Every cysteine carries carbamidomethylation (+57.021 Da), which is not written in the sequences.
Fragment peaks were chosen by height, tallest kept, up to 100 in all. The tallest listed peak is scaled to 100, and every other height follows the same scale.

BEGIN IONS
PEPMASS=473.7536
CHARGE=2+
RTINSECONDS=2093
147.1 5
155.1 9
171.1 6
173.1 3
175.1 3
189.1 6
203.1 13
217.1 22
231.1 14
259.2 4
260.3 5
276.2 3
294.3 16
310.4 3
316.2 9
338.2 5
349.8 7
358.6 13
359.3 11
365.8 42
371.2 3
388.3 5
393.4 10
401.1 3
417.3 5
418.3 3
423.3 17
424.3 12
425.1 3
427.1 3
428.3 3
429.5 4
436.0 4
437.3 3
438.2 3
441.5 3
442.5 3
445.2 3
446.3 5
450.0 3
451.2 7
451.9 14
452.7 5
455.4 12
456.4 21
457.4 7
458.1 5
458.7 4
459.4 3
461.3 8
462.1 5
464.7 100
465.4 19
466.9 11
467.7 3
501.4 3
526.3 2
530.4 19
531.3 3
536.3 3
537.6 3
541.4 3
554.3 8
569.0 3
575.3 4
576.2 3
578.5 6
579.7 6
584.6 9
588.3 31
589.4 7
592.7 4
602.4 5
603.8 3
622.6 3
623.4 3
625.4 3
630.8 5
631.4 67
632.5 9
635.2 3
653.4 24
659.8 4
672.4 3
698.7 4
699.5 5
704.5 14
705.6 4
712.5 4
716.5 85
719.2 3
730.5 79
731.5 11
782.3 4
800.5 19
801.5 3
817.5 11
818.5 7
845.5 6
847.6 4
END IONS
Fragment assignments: y(1) at 147.1, a(2) at 189.1, b(2) at 217.1, y(2)-H2O at 276.2, y(2) at 294.3, b(3) at 316.2, y(6) 2+ at 365.8, y(3) at 393.4, b(4) at 417.3, y(7) 2+ at 423.3, precursor-H2O 2+ at 464.7, y(4) at 530.4, y(4) isotope at 531.3, b(5)-H2O at 536.3, b(5) at 554.3, y(5) at 631.4, y(5) isotope at 632.5, b(6) at 653.4, y(6)-H2O at 712.5, y(6) at 730.5, y(6) isotope at 731.5, b(7) at 800.5, b(7) isotope at 801.5, y(7) at 845.5
Best match: TDVTHVFK
Probability correct: 99%
Explained intensity: 48%; Bonds covered: 7 of 7; Protein match: Uncharacterized protein (NWMN_0011, A0A0H3KD65); Position in protein: 246-253; Protein's organism: Staphylococcus aureus; Measured neutral mass: 945.493 Da

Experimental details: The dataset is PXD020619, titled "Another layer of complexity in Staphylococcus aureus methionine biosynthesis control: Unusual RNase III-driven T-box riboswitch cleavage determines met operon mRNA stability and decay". Sample species: Staphylococcus aureus subsp. aureus str. Newman. Sample details: strain: Newman; material: cells; medium: chemically defined medium without methionine; treatment: methionine addition after methionine deprivation; dose: 10 mM methionine; time: 240 min after methionine addition; method: Orbitrap Elite, label-free. The peptides come from proteins digested with trypsin. Precursors were fragmented using CID. The fragment scans are low resolution (about ±0.5 m/z).